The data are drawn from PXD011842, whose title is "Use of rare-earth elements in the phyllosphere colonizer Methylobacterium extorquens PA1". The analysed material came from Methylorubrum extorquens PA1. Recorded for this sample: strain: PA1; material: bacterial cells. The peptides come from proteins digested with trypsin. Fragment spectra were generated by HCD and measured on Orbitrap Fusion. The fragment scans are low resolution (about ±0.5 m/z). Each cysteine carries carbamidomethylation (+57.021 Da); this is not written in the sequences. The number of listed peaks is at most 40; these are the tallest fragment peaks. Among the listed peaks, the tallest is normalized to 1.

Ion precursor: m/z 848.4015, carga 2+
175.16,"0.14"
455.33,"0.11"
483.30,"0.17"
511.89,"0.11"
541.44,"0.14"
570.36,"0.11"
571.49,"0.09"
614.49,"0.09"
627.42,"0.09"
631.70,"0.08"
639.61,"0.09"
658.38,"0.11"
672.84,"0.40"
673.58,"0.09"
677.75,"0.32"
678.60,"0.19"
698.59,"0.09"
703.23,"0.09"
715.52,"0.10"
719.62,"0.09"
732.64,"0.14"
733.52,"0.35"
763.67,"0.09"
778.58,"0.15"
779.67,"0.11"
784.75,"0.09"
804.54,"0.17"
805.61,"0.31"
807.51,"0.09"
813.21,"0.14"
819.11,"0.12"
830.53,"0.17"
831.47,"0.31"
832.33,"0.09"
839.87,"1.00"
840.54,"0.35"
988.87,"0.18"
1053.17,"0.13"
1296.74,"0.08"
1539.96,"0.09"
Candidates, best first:
#1 RGGAGGGGSSMFAQVNSR (strong, 90%)
PTMs: none | Monoisotopic mass: 1694.7907 Da | Precursor error: -1.3 ppm | Explained intensity: 25% | Backbone bonds with an ion: 3 of 17 | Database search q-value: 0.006 | Observed mass: 1694.788 Da | Residues the ladder does not order: R1-A4, S9-S17
Labelled peaks: {"y1 +R": 175.16, "y14^2+": 677.75, "b8": 570.36, "y7-NH3": 804.54, "parent-H2O^2+": 839.87}